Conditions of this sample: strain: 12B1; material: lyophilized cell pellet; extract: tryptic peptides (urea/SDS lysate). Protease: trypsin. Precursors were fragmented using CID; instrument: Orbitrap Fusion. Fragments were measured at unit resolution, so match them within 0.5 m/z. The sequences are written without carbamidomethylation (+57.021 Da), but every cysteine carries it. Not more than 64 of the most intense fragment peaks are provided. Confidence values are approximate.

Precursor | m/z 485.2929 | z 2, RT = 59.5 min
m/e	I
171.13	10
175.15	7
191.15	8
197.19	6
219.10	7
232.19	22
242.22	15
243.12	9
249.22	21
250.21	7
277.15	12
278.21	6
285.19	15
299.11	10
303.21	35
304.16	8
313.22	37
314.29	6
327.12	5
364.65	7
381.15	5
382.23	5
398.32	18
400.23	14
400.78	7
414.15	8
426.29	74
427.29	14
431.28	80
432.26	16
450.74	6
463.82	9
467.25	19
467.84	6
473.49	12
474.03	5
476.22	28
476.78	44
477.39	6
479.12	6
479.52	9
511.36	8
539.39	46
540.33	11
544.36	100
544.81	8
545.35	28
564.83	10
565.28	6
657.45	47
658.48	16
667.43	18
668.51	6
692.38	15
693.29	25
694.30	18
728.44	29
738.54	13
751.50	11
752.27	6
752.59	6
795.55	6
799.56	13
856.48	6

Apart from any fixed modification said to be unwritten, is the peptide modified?
No, nothing to report.

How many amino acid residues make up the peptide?
Residues: 10.

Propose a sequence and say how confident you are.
{"LGAALLQAGR": 0.99}

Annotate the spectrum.
- 171.13: b2
- 175.15: y1
- 232.19: y2
- 242.22: b3
- 285.19: a4 or y3-18
- 303.21: y3
- 313.22: b4
- 398.32: a5
- 400.23: y8^2
- 426.29: b5
- 427.29: b5 isotope
- 431.28: y4
- 432.26: y4 isotope
- 476.78: p-18^2
- 511.36: a6
- 539.39: b6
- 540.33: b6 isotope
- 544.36: y5
- 657.45: y6
- 658.48: y6 isotope
- 667.43: b7
- 668.51: b7 isotope
- 728.44: y7
- 738.54: b8
- 795.55: b9
- 799.56: y8
- 856.48: y9

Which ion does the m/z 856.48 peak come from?
m/z 856.48: y9, the last 9 residues (GAALLQAGR), charge 1+.